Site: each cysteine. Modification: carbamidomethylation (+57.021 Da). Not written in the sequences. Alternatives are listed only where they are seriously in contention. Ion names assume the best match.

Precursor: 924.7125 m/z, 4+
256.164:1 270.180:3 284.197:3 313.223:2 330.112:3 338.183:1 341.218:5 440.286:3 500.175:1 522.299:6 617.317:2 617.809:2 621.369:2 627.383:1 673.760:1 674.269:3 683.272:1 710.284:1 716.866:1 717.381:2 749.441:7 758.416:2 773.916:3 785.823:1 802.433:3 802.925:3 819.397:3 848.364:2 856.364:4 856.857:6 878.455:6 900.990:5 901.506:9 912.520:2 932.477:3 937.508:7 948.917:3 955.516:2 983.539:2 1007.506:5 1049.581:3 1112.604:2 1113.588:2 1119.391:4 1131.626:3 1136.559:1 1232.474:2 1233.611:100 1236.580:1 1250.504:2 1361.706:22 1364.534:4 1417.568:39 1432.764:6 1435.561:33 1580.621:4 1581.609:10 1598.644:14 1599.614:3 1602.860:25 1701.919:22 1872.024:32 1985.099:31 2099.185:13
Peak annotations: 338.18 y2 +YR; 522.30 y4 +AL; 621.37 y5 +V; 749.44 y6 +Q; 1007.51 y8 +EE; 1136.56 y9 +E; 1233.61 y10 +P; 617.32 y10^2; 1361.71 y11 +K; 1432.76 y12 +A; 716.87 y12^2; 1602.86 y14 +GL; 1701.92 y15 +V; 900.99 y16^2 +V; 1872.02 y17 +A; 1985.10 y18 +L; 1049.58 y19^2 +L; 683.27 b6; 1250.50 b11; 1364.53 b12 +N; 1435.56 b13 +A; 1598.64 b14 +Y; 856.36 b15^2 +L; 330.11 b3-H2O; 1119.39 b10-H2O; 1232.47 b11-H2O; 673.76 b12-H2O^2; 674.27 b12-NH3^2; 1417.57 b13-H2O; 1580.62 b14-H2O; 1581.61 b14-NH3; 256.16 int(VVG); 270.18 int(AVV); 284.20 int(LAV); 313.22 int(LAK); 341.22 int(VGLA)
Putative IDs:
* EAM[Oxidation]STFDHSDLNAYLLAVVGLAKPEEEQVALYR | 99%
PTMs: oxidation on M3
Theoretical neutral mass: 3694.8189 Da
Share of listed intensity explained: 82%
Cleavages seen: 19 of 32
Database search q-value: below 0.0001
Source protein: Protein SDS23 (SMACR_03525, A0A8S9A3Z6)
Location: 162-194
Protein's organism: Sordaria macrospora
Residues whose order the peaks leave open: E1-F6, D7-L11, G20-L21, A30-L31, Y32-R33

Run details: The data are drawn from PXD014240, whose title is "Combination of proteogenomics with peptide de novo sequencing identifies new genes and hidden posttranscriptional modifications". Sample: Sordaria macrospora. Sample details: strain: R19027 (wild type); genotype: wild type; genome: PRJNA391581; material: mycelium; time: 7 days; medium: BMM liquid medium; method: trypsin digestion, pH 8. The peptides result from digestion with trypsin.